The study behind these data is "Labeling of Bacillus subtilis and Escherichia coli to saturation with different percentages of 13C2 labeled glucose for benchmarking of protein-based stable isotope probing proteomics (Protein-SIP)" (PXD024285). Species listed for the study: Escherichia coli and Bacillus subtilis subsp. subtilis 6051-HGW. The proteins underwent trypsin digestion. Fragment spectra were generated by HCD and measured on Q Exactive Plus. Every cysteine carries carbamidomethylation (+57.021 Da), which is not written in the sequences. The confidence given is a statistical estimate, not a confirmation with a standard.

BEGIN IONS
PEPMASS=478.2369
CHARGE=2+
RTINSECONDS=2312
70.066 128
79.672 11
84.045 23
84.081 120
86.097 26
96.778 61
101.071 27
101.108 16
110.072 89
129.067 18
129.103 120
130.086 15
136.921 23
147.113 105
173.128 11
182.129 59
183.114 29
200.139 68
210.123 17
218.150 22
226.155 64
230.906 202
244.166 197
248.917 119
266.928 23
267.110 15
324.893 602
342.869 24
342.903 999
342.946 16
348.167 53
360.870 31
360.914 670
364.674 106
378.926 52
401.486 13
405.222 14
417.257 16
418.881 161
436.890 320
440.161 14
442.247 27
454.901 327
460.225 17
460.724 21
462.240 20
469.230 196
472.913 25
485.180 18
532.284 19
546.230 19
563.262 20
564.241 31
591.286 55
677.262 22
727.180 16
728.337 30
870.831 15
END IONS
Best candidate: QVHESMPK
How sure: 99%
Other possibilities: none
PTMs: none; Formula: C40H66N12O13S; Matched intensity: 27%; Cleavages seen: 5 of 7; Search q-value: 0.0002; Protein match: Ubiquinone biosynthesis accessory factor UbiK (ubiK, Q46868); Order taken from the database: Q1-V2, S5-M6
Explained peaks:
70.066 P immonium
84.045 E-H2O immonium
84.081 K-NH3 immonium
101.071 a1
101.108 K immonium
110.072 H immonium
129.103 y1-H2O
130.086 y1-NH3
147.113 y1
200.139 a2
210.123 b2-H2O
226.155 y2-H2O
244.166 y2
348.167 b3-NH3
364.674 y6(2+)
462.240 y4
469.230 prec-H2O(2+)
485.180 internal-HESM
563.262 b5-H2O
564.241 b5-NH3
591.286 y5
728.337 y6